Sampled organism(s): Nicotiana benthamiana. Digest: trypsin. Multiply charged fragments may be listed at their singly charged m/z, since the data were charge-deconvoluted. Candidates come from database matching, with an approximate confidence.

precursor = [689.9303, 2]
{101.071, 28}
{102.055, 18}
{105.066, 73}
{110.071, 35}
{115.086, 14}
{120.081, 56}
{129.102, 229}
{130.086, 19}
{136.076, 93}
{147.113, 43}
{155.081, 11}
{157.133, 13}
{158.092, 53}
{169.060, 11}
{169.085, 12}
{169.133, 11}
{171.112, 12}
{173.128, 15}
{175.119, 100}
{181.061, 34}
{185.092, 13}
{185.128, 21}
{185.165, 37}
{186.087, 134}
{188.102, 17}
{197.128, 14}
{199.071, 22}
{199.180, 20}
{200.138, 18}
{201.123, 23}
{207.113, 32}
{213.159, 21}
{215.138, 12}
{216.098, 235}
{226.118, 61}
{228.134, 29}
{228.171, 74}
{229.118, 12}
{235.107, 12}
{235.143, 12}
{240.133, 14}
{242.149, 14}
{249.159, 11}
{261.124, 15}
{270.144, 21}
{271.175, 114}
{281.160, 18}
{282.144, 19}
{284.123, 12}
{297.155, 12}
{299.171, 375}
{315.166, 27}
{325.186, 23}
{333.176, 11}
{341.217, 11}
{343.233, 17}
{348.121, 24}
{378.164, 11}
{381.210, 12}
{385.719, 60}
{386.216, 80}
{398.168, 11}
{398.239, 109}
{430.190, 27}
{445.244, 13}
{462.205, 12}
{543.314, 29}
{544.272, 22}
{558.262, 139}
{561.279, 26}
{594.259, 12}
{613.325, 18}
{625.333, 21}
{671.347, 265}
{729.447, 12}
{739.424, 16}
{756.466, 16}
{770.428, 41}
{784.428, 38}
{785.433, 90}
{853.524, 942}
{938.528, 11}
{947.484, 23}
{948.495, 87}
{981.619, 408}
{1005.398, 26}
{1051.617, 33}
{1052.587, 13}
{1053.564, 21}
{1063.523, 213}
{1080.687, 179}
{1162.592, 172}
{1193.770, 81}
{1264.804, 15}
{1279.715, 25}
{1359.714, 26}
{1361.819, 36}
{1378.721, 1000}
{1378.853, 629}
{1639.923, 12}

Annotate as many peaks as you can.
{"y1 +R": 175.119, "y7": 756.466, "y8 +P": 853.524, "y9 +K": 981.619, "y10 +V": 1080.687, "y11 +L": 1193.770, "y12 +A": 1264.804, "b2 +NA": 186.087, "b3 +L": 299.171, "b4 +V": 398.239, "b2-NH3": 169.060, "b3-H2O": 281.160, "b3-NH3": 282.144, "b4-NH3": 381.210, "a2": 158.092, "a3": 271.175, "precursor": 1378.853}

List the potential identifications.
NALVKPVIVNVGR (99%)

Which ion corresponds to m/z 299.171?
m/z 299.171 is labelled b3, which refers to the first 3 residues (NAL), charge 1+.